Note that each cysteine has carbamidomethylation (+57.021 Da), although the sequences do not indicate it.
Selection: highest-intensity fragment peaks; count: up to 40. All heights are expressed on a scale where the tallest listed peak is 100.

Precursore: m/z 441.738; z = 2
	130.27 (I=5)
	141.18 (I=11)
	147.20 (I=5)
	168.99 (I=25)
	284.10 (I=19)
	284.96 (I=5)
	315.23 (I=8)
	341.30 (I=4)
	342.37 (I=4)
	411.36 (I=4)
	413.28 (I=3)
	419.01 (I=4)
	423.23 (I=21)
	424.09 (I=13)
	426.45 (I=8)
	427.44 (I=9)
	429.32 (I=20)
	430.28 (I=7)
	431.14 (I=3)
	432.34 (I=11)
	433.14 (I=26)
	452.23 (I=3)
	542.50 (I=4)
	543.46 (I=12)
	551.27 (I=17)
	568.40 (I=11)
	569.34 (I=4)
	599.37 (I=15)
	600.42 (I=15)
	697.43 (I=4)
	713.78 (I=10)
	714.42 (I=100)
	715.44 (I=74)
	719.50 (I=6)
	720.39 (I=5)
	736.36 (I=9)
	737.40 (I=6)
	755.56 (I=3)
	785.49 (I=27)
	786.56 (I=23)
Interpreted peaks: 141.18 -> a2+; 147.20 -> y1+; 168.99 -> b2+; 284.10 -> b3+; 315.23 -> y3+; 341.30 -> b4+; 411.36 -> y4-H2O+; 429.32 -> y4+; 430.28 -> y4+ isotope; 542.50 -> y5+; 551.27 -> b6-NH3+; 568.40 -> b6+; 569.34 -> b6+ isotope; 599.37 -> y6+; 697.43 -> y7-NH3+; 714.42 -> y7+; 719.50 -> b8-NH3+; 736.36 -> b8+; 737.40 -> b8+ isotope; 785.49 -> y8+
Top hit: PADGINPAK
Estimated confidence: high
Monoisotopic mass: 881.4607 Da
Specificity: one end was not made by the enzyme

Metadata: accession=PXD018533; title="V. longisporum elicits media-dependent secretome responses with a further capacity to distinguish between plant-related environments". Organism(s): Verticillium longisporum. Experimental condition: strain: Vl43; material: culture supernatant (exoproteome); medium: simulated xylem medium; time: 4 days in test medium after 4 days pre-culture. The proteins underwent trypsin digestion. Setup: LTQ Orbitrap Velos, CID. The fragment scans are low resolution (about ±0.5 m/z).